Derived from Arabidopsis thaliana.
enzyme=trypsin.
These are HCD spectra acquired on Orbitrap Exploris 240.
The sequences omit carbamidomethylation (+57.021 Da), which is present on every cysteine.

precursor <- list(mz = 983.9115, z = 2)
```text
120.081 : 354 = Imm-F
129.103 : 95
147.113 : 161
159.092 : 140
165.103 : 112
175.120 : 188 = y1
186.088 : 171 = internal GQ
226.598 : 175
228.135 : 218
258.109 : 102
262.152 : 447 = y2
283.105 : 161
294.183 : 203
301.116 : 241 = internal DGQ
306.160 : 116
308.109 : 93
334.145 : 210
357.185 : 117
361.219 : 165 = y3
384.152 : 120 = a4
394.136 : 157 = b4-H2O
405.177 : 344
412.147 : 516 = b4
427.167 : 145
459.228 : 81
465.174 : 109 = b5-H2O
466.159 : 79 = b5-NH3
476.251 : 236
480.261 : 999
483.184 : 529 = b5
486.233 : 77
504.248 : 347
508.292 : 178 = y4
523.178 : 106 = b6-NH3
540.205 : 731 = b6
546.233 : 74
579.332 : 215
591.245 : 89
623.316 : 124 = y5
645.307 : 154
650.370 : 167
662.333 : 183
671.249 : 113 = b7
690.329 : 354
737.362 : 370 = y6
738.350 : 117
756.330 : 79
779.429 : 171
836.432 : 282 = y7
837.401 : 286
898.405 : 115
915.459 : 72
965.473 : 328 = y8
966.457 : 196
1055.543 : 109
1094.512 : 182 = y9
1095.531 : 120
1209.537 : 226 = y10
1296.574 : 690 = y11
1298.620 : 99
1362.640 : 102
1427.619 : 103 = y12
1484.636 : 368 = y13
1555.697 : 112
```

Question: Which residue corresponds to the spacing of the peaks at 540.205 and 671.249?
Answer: Peak-to-peak difference 131.044; matches methionine (M), residue mass 131.040.

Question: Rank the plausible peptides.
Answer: (pyro)-QDGQAGMSDEEVNDFVSR (99%)

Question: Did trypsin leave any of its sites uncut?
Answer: None.

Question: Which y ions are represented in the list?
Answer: y1, y2, y3, y4, y5, y6, y7, y8, y9, y10, y11, y12 and y13.